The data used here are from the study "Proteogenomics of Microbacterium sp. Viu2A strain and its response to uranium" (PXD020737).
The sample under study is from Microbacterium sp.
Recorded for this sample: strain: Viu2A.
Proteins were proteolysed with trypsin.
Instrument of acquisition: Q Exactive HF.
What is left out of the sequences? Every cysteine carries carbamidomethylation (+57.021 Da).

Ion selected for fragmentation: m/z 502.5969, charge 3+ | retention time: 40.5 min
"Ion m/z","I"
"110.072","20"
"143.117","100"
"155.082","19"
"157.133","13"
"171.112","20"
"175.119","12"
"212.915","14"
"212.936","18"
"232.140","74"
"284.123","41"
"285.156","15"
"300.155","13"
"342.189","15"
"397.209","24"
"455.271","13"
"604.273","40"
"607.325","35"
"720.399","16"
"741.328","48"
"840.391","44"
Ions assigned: 110.072 immonium H; 143.117 a2; 155.082 internal PG; 171.112 b2; 175.119 y1; 232.140 y2; 284.123 internal PGE; 300.155 internal GEI; 397.209 internal PGEI; 604.273 y5; 741.328 y6; 840.391 y7
Best candidate: AVPGEIVVHEQDGR
Confidence in the match: 0.90
Formula: C64H104N20O22
Calculated mass: 1504.7634 Da
Error: +3.6 ppm
Matched intensity: 77%
Backbone bonds with an ion: 6 of 13
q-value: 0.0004
Neutral mass: 1504.769 Da